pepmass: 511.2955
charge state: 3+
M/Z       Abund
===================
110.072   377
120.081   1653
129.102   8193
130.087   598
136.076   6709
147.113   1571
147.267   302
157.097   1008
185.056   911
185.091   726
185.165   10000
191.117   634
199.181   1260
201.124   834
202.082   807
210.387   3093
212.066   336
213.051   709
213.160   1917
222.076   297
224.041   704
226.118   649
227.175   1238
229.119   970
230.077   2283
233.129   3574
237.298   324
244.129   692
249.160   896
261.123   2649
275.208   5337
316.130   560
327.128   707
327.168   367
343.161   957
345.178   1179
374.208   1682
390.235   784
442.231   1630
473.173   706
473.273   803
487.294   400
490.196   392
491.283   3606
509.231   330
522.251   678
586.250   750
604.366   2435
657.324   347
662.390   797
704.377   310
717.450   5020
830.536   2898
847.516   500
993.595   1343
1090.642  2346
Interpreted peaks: y(1) = 147.113, y(2) = 275.208, y(3) = 390.235, y(4) = 491.283, y(5) = 604.366, y(6) = 717.450, y(7) = 830.536, y(8) = 993.595, y(9) = 1090.642, b(2) = 213.160, b(4) = 442.231, y(1)-H2O = 129.102, y(1)-NH3 = 130.087, y(4)-H2O = 473.273, b(5)-NH3 = 522.251, a(2) = 185.165, internal IL-CO = 199.181, internal LD-CO = 201.124, internal DN-CO = 202.082, internal IL = 227.175, internal LD = 229.119, internal DN = 230.077, internal PY-CO = 233.129, internal DK = 244.129, internal PY = 261.123, internal DNP = 327.128, internal TDK-H2O = 327.168, internal LDN = 343.161, internal TDK = 345.178, internal PYI = 374.208, internal PYIL = 487.294, internal DNPY = 490.196, Y immonium = 136.076
ID: VLDNPYILITDKK
Conf.: 99%
Elemental formula: C71H118N16O21
Precursor mass error: -0.7 ppm
Bonds covered: 10 of 12
Precursor neutral mass: 1530.865 Da
Order not shown by the fragments: V1-L2, D3-N4

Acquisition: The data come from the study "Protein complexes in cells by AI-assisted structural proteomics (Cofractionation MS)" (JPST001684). Origin (species): Bacillus subtilis subsp. subtilis str. 168. Sample conditions: strain: 168. Protein cleavage by trypsin. Spectrometer: Q Exactive.